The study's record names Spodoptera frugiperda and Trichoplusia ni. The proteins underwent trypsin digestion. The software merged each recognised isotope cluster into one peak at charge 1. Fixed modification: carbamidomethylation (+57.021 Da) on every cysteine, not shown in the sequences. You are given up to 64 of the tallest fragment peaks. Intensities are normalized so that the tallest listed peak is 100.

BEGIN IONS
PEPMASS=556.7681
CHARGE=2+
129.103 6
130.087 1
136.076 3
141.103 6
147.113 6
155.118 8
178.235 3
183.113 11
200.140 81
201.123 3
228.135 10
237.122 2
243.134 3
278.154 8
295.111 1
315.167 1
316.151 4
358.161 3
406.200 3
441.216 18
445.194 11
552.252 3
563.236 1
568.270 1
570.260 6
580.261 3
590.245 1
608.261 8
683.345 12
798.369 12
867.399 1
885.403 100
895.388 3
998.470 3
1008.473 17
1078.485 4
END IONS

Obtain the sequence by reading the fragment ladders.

With m/z 556.7681 and charge 2+, the precursor has a neutral mass of 1111.522 Da.

y ladder, starting at 19.018 for water plus a proton, read from the C-terminus:
y1 147.113: +128.095 = K
y2 278.154: +131.041 = M
y3 441.216: +163.062 = Y
y4 570.260: +129.044 = E
y5 683.345: +113.085 = L/I
y6 798.369: +115.024 = D
y7 885.403: +87.034 = S
Intact peptide (MH+) less the final y ion: 227.13 = maybe A + R, or L/I + N, or Q + V; order not shown

b series | from N-terminus | start H+ (1.007):
b2 228.135: +227.128 = maybe A + R, or L/I + N, or Q + V; order not shown
b3 315.167: +87.032 = S

Reading, N- to C-terminus: <gap 227.128>SDLEYMK (unresolved stretches are given as masses). L = Leu or Ile.

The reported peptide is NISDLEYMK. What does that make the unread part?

The gap of 227.128 is NI, calculated 227.127.
Its calculated mass is 1111.522 Da, and the precursor gives 1111.522.

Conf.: firm, 99%
Assignments:
- 147.113: y1
- 278.154: y2
- 441.216: y3
- 570.260: y4
- 683.345: y5
- 798.369: y6
- 885.403: y7
- 228.135: b2
- 315.167: b3
- 129.103: y1-H2O
- 130.087: y1-NH3
- 552.252: y4-H2O
- 867.399: y7-H2O
- 200.140: a2
- 183.113: int IS-H2O
- 201.123: int IS
- 243.134: int LE
- 295.111: int YM
- 316.151: int ISD
- 358.161: int DLE
- 406.200: int LEY
- 445.194: int SDLE
- 136.076: Y immonium